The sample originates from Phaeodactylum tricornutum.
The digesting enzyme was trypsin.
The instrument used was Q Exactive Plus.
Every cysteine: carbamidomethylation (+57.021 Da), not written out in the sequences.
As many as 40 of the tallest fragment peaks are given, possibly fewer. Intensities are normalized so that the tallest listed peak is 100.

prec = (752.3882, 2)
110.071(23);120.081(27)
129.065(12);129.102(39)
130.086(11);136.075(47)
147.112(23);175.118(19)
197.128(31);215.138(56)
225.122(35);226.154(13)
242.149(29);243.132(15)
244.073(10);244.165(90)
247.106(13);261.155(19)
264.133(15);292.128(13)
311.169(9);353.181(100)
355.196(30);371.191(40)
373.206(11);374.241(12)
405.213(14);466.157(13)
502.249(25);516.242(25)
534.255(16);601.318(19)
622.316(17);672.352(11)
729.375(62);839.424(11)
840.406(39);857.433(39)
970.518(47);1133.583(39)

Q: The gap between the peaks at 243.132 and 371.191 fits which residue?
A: Measured gap 128.059 versus residue mass 128.059: a match to glutamine (Q).

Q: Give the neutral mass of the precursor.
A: The expression (m/z − 1.00728) × 2 evaluates to 1502.762 Da.

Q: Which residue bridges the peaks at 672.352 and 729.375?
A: Between the peaks lies a gap of 57.023, matching glycine (G), for which the residue mass is 57.021.

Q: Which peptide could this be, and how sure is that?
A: ELQYLQGAVEEPK
Certainty: 0.99
Close rivals: none

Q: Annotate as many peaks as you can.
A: 129.065: int(GA) | 129.102: y1-18 | 130.086: y1-17 | 136.075: imm(Y) | 147.112: y1 | 215.138: a2 | 225.122: b2-18 | 226.154: y2-18 | 242.149: int(LQ) | 243.132: b2 | 244.165: y2 | 264.133: int(QY-28) | 292.128: int(QY) | 353.181: b3-18 | 355.196: y3-18 | 371.191: b3 | 373.206: y3 | 405.213: int(LQY) | 502.249: y4 | 516.242: b4-18 | 534.255: b4 | 601.318: y5 | 622.316: y11-18^2 | 672.352: y6 | 729.375: y7 | 839.424: y8-18 | 840.406: y8-17 | 857.433: y8 | 970.518: y9 | 1133.583: y10

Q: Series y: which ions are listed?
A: y1, y2, y3, y4, y5, y6, y7, y8, y9 and y10.

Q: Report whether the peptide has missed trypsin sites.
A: No site was missed.

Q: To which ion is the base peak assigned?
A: At m/z 353.181: b3-18, corresponding to the first 3 residues (ELQ), charge 1+ after loss of water.